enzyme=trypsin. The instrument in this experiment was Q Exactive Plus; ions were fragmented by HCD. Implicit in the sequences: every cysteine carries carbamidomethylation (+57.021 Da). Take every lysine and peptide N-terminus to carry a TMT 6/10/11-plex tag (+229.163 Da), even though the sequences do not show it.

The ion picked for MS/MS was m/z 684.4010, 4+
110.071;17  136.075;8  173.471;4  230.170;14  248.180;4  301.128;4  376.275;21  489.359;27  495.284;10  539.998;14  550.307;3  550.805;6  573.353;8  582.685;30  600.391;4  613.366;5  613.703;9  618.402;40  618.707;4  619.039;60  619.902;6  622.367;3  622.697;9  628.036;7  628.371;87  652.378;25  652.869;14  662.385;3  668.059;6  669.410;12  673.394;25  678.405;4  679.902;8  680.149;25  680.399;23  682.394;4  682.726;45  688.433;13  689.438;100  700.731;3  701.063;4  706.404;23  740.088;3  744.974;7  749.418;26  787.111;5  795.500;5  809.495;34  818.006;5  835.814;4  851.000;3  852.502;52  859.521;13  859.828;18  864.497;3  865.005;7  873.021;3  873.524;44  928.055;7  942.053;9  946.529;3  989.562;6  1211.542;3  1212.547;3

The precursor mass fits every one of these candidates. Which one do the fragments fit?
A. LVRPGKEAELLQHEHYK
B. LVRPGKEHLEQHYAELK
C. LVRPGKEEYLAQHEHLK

The peptide is LVRPGKEHLEQHYAELK (B). Matches among the b and y ions: 3 for A, 20 for B and 5 for C.

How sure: high, 99%
Identified fragments: 376.275 is y1 | 489.359 is y2 | 618.402 is y3 | 689.438 is y4 | 852.502 is y5 | 989.562 is y6 | 495.284 is y6²⁺ | 619.902 is b7²⁺ | 688.433 is b8²⁺ | 744.974 is b9²⁺ | 809.495 is b10²⁺ | 539.998 is b10³⁺ | 873.524 is b11²⁺ | 582.685 is b11³⁺ | 942.053 is b12²⁺ | 628.371 is b12³⁺ | 682.726 is b13³⁺ | 706.404 is b14³⁺ | 749.418 is b15³⁺ | 787.111 is b16³⁺ | 600.391 is y3-H2O | 550.307 is y7-H2O²⁺ | 550.805 is y7-NH3²⁺ | 865.005 is b11-NH3²⁺ | 679.902 is precursor-H2O⁴⁺ | 680.149 is precursor-NH3⁴⁺ | 301.128 is internal HY | 110.071 is imm. H | 136.075 is imm. Y | 230.170 is whole tag | 680.399 is precursor-NH3⁴⁺ M+1